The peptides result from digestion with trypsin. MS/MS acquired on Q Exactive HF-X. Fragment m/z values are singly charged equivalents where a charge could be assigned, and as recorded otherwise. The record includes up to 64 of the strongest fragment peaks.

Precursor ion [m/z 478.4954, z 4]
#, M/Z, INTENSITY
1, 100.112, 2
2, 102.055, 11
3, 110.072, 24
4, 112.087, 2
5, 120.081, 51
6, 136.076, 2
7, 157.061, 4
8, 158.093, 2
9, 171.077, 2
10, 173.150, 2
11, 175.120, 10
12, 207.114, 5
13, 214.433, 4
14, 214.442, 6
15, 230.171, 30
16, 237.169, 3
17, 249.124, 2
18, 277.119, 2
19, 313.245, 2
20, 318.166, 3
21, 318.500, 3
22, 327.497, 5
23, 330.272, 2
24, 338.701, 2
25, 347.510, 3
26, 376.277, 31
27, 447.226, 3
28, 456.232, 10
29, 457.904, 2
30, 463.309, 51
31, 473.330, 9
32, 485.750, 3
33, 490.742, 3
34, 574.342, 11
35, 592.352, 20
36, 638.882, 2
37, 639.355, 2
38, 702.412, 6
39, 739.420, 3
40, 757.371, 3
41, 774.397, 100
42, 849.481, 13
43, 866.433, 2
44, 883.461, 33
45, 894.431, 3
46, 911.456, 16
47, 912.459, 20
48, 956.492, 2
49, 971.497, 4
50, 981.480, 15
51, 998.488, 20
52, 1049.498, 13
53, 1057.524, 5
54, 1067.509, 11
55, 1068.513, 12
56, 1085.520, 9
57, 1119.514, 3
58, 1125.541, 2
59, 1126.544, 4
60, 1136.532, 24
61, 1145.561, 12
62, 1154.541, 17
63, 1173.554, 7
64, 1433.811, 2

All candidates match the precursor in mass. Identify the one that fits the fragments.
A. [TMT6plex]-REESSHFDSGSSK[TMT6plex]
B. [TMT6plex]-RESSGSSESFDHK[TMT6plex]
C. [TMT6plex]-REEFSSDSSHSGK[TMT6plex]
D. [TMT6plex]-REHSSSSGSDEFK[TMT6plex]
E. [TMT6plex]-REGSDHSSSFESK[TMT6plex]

The answer is [TMT6plex]-REGSDHSSSFESK[TMT6plex], option E. The b and y ions that match come to 3 for A, 3 for B, 1 for C, 6 for D and 9 for E.

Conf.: 99%
Assigned peaks:
102.055 → E immonium
110.072 → H immonium
112.087 → R-NH3 immonium
120.081 → F immonium
230.171 → cleaved tag
249.124 → internal FE-CO
277.119 → internal FE
376.277 → y1
447.226 → b6-H2O²⁺
456.232 → b6²⁺
463.309 → y2
490.742 → b7-H2O²⁺
574.342 → y3-H2O
592.352 → y3
739.420 → y4
757.371 → b5-NH3
774.397 → b5
883.461 → a6
894.431 → b6-NH3
911.456 → b6
998.488 → b7
1057.524 → a8
1067.509 → b8-H2O
1068.513 → b8-H2O iso1
1085.520 → b8
1154.541 → b9-H2O